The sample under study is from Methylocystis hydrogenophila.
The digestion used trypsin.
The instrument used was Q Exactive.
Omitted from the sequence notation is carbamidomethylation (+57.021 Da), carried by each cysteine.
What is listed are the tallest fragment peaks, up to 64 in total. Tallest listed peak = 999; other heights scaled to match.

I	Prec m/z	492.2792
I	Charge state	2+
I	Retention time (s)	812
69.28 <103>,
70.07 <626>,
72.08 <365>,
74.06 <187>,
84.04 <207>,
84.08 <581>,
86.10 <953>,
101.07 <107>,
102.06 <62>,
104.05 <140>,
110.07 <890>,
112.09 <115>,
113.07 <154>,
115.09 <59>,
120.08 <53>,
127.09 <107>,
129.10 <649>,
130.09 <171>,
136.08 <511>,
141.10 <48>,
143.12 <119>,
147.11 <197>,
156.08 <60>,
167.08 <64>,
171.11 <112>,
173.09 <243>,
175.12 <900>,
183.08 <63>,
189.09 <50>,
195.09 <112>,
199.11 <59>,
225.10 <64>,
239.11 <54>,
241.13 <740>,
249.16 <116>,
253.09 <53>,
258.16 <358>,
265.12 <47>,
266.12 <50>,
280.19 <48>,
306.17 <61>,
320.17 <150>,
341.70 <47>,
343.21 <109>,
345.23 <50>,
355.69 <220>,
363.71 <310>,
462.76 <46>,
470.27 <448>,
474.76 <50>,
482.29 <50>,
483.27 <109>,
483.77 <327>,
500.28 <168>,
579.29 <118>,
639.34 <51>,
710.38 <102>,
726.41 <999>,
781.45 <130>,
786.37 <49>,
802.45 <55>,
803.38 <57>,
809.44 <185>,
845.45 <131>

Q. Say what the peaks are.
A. 175.12 [y1 +R], 345.23 [y3 +AV], 482.29 [y4 +H], 726.41 [y6 +PF], 363.71 [y6++], 258.16 [b2 +TR], 639.34 [b5 +PFH], 320.17 [b5++], 710.38 [b6 +A], 355.69 [b6++], 809.44 [b7 +V], 241.13 [b2-NH3], 74.06 [a1], 781.45 [a7], 483.77 [p-NH3++], 143.12 [internal AV-CO], 171.11 [internal AV], 70.07 [P immonium], 72.08 [V immonium], 110.07 [H immonium], 112.09 [R-NH3 immonium], 120.08 [F immonium]

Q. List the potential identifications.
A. TRPFHAVR [95%]

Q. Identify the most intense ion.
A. Ion y6 is the peak at m/z 726.41: the last 6 residues (PFHAVR), charge 1+.

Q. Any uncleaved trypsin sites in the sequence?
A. It has none.

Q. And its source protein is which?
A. UTP--glucose-1-phosphate uridylyltransferase (galU, A0ABX6EMT8, Methylocystis rosea), residues 246 to 253.